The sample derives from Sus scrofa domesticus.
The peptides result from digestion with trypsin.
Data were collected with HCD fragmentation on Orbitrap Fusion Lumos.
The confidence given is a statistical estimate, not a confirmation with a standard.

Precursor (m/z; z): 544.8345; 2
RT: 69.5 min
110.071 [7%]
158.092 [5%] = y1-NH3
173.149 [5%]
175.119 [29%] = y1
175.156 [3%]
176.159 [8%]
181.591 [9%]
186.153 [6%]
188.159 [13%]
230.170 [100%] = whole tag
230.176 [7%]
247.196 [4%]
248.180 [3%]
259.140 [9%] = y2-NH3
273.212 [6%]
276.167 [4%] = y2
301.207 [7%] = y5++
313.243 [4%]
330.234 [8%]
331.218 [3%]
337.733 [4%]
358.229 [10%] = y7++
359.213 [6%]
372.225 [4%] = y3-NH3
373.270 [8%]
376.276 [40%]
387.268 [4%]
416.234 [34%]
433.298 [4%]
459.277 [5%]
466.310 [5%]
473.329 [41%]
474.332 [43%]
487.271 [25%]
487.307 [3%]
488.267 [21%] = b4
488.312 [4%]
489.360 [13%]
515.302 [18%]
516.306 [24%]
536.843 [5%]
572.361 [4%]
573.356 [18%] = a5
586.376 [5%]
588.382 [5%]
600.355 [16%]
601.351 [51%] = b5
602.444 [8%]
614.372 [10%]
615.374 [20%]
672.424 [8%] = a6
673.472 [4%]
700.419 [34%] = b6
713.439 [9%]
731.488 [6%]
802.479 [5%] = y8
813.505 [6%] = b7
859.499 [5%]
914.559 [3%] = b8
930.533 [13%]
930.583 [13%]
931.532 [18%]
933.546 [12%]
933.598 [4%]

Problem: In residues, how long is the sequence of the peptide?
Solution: Residues: 9.

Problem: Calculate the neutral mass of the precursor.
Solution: (m/z − 1.00728) × 2 = 1087.654 Da.

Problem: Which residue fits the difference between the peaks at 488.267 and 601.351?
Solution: The gap amounts to 113.084; the matching residue is leucine or isoleucine (L/I) at residue mass 113.084.

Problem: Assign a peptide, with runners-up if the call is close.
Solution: [TMT6plex]-GSGGLVLTR (prob. 99%)

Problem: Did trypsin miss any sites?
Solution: No missed sites.

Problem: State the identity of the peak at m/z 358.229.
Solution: m/z 358.229, ion y7++, the last 7 residues (GGLVLTR), charge 2+.

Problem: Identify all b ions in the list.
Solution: b4, b5, b6, b7 and b8.